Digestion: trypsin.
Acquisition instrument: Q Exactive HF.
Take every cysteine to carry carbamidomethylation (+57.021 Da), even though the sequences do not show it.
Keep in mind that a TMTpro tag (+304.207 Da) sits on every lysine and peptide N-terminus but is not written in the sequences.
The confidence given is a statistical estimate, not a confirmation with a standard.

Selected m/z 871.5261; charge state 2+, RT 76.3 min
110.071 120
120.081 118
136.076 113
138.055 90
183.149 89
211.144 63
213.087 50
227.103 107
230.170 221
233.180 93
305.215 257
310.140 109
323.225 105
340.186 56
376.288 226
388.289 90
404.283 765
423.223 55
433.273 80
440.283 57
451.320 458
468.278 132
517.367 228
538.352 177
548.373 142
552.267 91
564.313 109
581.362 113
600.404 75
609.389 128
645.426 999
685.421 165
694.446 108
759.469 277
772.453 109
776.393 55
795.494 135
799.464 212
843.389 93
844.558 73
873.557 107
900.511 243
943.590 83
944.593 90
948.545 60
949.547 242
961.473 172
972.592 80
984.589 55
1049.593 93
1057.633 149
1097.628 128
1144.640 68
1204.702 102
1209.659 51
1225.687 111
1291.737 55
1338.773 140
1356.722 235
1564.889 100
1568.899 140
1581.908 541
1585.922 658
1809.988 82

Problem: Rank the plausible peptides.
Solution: VIQNLANFSK [99%]

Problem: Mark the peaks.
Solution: b3+ 645.426; b1+ 404.283; y1+ 451.320; b4+ 759.469; intact tag 305.215; b2+ 517.367; a1+ 376.288; y4+ 799.464; y2+ 538.352; y3+ 685.421; b7+ 1057.633; y9+ 1338.773; y7+ 1097.628; imm(F) 120.081; y8+ 1225.687; b8+ 1204.702; b6+ 13C 944.593; b6+ 943.590; b9+ 1291.737

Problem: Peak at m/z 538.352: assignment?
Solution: The peak at m/z 538.352 is y2+: the last 2 residues (SK), charge 1+.